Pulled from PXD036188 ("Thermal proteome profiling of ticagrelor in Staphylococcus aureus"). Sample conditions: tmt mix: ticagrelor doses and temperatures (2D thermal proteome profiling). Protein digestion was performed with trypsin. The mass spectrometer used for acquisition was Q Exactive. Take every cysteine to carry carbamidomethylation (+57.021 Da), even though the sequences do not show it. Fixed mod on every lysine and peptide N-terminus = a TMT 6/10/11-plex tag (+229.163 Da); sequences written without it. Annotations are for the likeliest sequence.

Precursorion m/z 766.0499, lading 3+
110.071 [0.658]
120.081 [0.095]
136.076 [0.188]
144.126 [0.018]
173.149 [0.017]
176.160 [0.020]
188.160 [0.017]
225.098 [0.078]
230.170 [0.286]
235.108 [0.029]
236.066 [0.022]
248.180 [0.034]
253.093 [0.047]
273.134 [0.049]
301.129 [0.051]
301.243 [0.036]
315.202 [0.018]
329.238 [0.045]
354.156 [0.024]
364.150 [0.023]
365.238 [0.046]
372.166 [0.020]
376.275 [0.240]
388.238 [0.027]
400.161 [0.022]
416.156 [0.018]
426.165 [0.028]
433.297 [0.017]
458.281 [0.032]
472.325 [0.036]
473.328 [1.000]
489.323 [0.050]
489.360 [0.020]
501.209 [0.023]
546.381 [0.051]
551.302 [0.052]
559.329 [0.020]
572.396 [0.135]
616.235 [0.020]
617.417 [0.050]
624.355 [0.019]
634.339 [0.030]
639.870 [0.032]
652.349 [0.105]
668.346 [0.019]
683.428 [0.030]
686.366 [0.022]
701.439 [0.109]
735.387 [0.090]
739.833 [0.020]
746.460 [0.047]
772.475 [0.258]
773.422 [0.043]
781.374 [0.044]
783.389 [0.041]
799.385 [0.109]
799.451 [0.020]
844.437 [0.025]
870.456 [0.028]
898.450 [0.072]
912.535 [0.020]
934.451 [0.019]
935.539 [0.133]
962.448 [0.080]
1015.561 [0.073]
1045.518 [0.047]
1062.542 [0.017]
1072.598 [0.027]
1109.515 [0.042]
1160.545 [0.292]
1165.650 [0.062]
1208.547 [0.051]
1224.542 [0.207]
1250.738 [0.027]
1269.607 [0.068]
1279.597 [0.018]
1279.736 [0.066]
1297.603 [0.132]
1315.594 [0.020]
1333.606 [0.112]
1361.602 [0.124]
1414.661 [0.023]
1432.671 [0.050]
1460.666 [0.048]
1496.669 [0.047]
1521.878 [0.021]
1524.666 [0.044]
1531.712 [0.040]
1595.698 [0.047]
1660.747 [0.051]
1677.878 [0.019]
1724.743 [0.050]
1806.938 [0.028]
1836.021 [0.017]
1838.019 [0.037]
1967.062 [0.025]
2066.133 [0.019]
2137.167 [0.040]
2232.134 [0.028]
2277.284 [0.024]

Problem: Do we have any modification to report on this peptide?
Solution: Yes. Mods: oxidation on M5.

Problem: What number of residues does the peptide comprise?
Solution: Number of residues: 15.

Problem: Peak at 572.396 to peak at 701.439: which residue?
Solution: Here the gap is 129.043, a match for glutamate (E) with its residue mass of 129.043.

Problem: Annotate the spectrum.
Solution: 376.275 [y(1)+], 473.328 [y(2)+], 572.396 [y(3)+], 701.439 [y(4)+], 772.475 [y(5)+], 935.539 [y(6)+], 1072.598 [y(7)+], 388.238 [b(2)+], 551.302 [b(3)+], 652.349 [b(4)+], 799.385 [b(5)+], 962.448 [b(6)+], 1109.515 [b(7)+], 1224.542 [b(8)+], 1361.602 [b(9)+], 1524.666 [b(10)+], 1595.698 [b(11)+], 1724.743 [b(12)+], 683.428 [y(4)-H2O+], 634.339 [b(4)-H2O+], 735.387 [b(5)-CH4SO+], 781.374 [b(5)-H2O+], 898.450 [b(6)-CH4SO+], 1045.518 [b(7)-CH4SO+], 1160.545 [b(8)-CH4SO+], 1297.603 [b(9)-CH4SO+], 1460.666 [b(10)-CH4SO+], 1531.712 [b(11)-CH4SO+], 1660.747 [b(12)-CH4SO+], 624.355 [a(4)+], 934.451 [a(6)+], 1333.606 [a(9)+], 1496.669 [a(10)+], 225.098 [int DH-CO], 235.108 [int YA], 253.093 [int DH], 273.134 [int HY-CO], 301.129 [int HY], 364.150 [int YAE], 372.166 [int HYA], 400.161 [int FDH], 416.156 [int DHY], 426.165 [int YFD], 501.209 [int HYAE], 110.071 [immonium H], 120.081 [immonium F], 136.076 [immonium Y], 230.170 [whole tag]

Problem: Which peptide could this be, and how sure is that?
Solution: GTYTM[Oxidation]YFDHYAEVPK
Conf.: confident, 99%

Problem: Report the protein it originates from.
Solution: Elongation factor G (fusA, P68790), residues 666 to 680; it is shared, with other genes numbering 1.